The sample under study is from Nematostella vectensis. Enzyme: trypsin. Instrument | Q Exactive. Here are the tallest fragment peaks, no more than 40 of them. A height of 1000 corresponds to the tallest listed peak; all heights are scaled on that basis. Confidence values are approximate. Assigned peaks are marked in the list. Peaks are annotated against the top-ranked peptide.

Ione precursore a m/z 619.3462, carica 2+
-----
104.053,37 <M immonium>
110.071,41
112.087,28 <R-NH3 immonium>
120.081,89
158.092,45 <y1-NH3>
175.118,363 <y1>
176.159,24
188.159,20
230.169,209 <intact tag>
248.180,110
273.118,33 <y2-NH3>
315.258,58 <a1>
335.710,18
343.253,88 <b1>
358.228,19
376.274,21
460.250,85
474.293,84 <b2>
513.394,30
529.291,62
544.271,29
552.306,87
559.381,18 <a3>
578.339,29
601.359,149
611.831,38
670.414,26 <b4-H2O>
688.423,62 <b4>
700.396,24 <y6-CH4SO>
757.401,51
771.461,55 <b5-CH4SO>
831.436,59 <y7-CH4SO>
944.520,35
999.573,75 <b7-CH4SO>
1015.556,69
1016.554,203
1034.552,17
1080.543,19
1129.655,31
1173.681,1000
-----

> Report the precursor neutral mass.
1236.678 Da, calculated as (m/z − 1.00728) × 2.

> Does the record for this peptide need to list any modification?
Yes, it carries a TMT 6/10/11-plex tag on the N-terminus and oxidation on M5.

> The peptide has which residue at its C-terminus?
Residue: arginine (R).

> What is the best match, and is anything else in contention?
[+229.1629]-LMITM[+15.9949]LDR
Certainty: 98%

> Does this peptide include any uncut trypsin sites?
No.